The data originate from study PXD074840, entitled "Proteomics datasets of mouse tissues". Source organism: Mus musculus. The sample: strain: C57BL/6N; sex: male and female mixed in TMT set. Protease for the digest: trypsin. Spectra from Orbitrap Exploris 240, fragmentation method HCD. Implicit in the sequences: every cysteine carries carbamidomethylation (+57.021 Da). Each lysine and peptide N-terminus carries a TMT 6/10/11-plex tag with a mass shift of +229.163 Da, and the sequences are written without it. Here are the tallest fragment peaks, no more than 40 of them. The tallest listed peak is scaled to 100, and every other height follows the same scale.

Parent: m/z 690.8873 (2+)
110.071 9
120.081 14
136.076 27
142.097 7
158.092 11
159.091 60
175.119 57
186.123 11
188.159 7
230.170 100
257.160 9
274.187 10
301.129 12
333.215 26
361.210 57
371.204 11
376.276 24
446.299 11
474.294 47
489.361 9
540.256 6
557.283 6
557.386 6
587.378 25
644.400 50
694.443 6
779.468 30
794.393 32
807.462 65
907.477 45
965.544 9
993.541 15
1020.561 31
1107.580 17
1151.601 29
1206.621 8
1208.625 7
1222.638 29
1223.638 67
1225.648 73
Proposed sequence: MILGYWNVR
Certainty: confident
Calculated mass: 1379.7587 Da; Precursor mass error: +1.0 ppm; Cleavage: one end was not made by the enzyme
Marked peaks:
110.071 9 ?
120.081 14 ?
136.076 27 Y immonium
142.097 7 ?
158.092 11 y1-NH3
159.091 60 W immonium
175.119 57 y1
186.123 11 ?
188.159 7 ?
230.170 100 whole tag
257.160 9 y2-NH3
274.187 10 y2
301.129 12 int WN
333.215 26 a1
361.210 57 b1
371.204 11 y3-NH3
376.276 24 ?
446.299 11 a2
474.294 47 b2
489.361 9 ?
540.256 6 ?
557.283 6 y4-NH3
557.386 6 ?
587.378 25 b3
644.400 50 b4
694.443 6 ?
779.468 30 a5
794.393 32 y6
807.462 65 b5
907.477 45 y7
965.544 9 a6
993.541 15 b6
1020.561 31 y8
1107.580 17 b7
1151.601 29 ?
1206.621 8 ?
1208.625 7 ?
1222.638 29 ?
1223.638 67 ?
1225.648 73 ?